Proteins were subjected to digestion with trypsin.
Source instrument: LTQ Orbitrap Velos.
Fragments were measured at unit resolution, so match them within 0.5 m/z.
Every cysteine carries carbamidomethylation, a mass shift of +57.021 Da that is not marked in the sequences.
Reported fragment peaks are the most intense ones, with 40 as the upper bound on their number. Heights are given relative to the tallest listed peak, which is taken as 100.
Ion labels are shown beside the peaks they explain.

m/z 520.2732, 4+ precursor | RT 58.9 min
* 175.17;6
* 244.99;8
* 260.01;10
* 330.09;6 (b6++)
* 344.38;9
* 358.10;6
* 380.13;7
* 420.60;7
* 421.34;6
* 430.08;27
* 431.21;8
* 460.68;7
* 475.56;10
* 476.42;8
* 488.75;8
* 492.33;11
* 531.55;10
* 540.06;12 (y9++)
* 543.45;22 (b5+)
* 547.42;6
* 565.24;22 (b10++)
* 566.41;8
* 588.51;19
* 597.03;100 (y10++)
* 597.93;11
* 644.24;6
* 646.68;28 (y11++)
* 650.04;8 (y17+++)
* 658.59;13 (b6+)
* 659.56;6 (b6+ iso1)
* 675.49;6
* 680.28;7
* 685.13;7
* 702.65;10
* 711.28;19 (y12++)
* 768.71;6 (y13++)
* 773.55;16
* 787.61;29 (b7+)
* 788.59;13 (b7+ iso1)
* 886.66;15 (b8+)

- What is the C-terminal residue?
  Lysine (K)

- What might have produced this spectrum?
  MKGLIDEVNQDFTGRINK, probability 0.99

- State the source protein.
  Fibrinogen alpha chain (JEQ12_007053, A0A835ZZ97), residues 99 to 116 (shared; other genes: 1).

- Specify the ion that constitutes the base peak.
  The peak at m/z 597.03 is y10++: the last 10 residues (NQDFTGRINK), charge 2+.